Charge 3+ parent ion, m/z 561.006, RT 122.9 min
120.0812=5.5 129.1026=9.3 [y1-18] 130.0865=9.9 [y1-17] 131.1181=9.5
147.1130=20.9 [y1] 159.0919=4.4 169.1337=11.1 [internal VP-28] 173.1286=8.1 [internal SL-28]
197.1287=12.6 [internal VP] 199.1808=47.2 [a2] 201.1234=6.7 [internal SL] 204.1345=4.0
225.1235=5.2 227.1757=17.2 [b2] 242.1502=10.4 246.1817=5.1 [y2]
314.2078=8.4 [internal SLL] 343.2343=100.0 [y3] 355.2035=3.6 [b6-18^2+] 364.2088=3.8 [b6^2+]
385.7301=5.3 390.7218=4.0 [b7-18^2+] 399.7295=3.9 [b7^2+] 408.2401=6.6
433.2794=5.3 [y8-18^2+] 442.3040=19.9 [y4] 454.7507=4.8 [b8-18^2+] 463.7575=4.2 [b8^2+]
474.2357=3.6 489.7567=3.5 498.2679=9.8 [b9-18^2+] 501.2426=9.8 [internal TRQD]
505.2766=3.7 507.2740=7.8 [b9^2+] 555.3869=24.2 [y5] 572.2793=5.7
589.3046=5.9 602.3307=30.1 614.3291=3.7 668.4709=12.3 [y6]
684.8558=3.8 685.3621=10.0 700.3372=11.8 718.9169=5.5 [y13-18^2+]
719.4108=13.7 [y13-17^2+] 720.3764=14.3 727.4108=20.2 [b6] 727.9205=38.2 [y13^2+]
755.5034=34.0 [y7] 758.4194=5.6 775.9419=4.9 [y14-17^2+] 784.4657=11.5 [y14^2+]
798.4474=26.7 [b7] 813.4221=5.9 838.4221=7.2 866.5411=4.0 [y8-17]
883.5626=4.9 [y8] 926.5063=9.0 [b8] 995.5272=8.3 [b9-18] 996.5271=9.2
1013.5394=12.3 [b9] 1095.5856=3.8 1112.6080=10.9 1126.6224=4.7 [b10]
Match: LLTRQDAQSLLVPVK
Match probability: 99%
Mods: none
Elemental formula: C75H133N21O22
Calculated monoisotopic mass: 1679.9934 Da
Intensity explained: 75%
Bonds covered: 11 of 14
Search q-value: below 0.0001
Organism: Mus musculus
Observed mass: 1679.996 Da
Order not fixed by the main ion series: T3-D6
Further peaks fit a co-eluting peptide: LQASWVTHGVPPGFGK, charge 3, m/z 560.97; its peaks: 204.1345: y2, 242.1502: b2, 505.2766: y5, 602.3307: y6, 758.4194: y8, 996.5271: y10

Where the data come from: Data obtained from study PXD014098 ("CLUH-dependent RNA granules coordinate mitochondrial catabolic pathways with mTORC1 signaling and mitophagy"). The analysed material came from Mus musculus. Recorded for this sample: material: primary hepatocytes; genotype: liver-specific Cluh knockout. Cleavage enzyme: trypsin. The measurements used Q Exactive as the mass spectrometer and HCD for fragmentation.